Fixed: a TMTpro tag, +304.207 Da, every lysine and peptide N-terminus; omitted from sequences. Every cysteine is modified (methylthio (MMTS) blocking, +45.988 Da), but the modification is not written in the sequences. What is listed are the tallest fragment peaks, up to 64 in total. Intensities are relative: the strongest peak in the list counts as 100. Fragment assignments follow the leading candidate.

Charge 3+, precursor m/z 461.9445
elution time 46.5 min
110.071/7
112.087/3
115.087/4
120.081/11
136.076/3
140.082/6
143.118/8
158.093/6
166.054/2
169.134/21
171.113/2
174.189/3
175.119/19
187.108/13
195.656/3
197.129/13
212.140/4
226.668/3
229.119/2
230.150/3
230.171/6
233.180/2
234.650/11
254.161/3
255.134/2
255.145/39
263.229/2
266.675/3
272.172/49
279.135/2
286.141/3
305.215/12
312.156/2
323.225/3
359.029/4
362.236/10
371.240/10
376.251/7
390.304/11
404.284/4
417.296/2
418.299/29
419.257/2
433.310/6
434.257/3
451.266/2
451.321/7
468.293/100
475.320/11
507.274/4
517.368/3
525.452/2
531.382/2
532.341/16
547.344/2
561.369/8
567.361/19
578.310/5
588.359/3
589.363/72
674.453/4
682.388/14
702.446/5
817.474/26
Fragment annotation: 112.087 imm. R-NH3 | 143.118 int. GI-CO | 158.093 y1-NH3 | 169.134 int. VP-CO | 171.113 int. GI | 175.119 y1 | 197.129 int. VP | 229.119 int. ID | 234.650 y4++ | 254.161 y2-H2O | 255.145 y2-NH3 | 272.172 y2 | 286.141 int. GID | 305.215 tag ion | 312.156 int. DVP | 371.240 y3 | 390.304 a1 | 418.299 b1 | 451.266 y4-NH3 | 468.293 y4 | 475.320 b2 | 532.341 b3 | 561.369 a4 | 567.361 y5 | 589.363 b4 | 674.453 a5 | 682.388 y6 | 702.446 b5 | 817.474 b6
Best candidate: IGGGIDVPVPR (secure, 99%)
Mods: only the fixed ones | Chemical formula: C56[13C]7H107N15[15N]2O17 | Calculated mass: 1382.8206 Da | Precursor mass error: -6.5 ppm | Share of listed intensity explained: 78% | Cleavages seen: 10 of 10 | Source protein: Far upstream element-binding protein 2 (KHSRP, Q92945)

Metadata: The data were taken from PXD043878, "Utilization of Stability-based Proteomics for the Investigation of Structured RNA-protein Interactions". Biological source: Homo sapiens. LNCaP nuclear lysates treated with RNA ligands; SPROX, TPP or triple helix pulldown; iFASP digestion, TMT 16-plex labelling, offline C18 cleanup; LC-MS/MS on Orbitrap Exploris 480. The sample: strain: LNCaP; material: nuclear lysate. Proteins were subjected to digestion with trypsin. Which instrument and fragmentation? Orbitrap Exploris 480 and HCD.